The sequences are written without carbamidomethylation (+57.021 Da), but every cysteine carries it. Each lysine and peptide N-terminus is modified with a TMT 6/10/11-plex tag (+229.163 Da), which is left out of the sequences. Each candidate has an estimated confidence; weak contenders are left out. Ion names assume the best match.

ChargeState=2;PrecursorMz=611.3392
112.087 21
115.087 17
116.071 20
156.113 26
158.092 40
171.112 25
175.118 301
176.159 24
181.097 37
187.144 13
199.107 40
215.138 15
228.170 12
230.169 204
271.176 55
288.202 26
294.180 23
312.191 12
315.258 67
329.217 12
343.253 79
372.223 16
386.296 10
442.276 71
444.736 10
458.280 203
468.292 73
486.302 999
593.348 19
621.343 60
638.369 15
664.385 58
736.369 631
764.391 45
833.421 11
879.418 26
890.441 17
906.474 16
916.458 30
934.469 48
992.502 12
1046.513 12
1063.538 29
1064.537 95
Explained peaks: 112.087 [imm(R-NH3)]; 158.092 [y1-NH3]; 171.112 [int(PT-CO)]; 175.118 [y1]; 181.097 [int(PT-H2O)]; 187.144 [int(TI-CO)]; 199.107 [int(PT)]; 215.138 [int(TI)]; 230.169 [whole tag]; 271.176 [y2-NH3]; 288.202 [y2]; 294.180 [int(PTI-H2O)]; 312.191 [int(PTI)]; 315.258 [a1]; 343.253 [b1]; 372.223 [y3-NH3]; 458.280 [b2]; 468.292 [y4-H2O]; 486.302 [y4]; 593.348 [a3]; 621.343 [b3]; 736.369 [b4]; 764.391 [y6]; 833.421 [b5]; 879.418 [y7]; 906.474 [a6]; 916.458 [b6-H2O]; 934.469 [b6]
Peptide: IDYDPTIR (0.99)
Modifications: only the fixed ones | Theoretical neutral mass: 1220.6604 Da | Bond coverage: 7 of 7 | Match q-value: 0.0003 | Source protein: Uncharacterized protein (NEMVEDRAFT_v1g78945, A7RES5) | Location: 371-378

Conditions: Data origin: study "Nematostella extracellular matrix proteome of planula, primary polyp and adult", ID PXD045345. Organism of origin: Nematostella vectensis. The sample: material: decellularized mesoglea (extracellular matrix). The enzyme used for digestion was trypsin. Recorded on Q Exactive.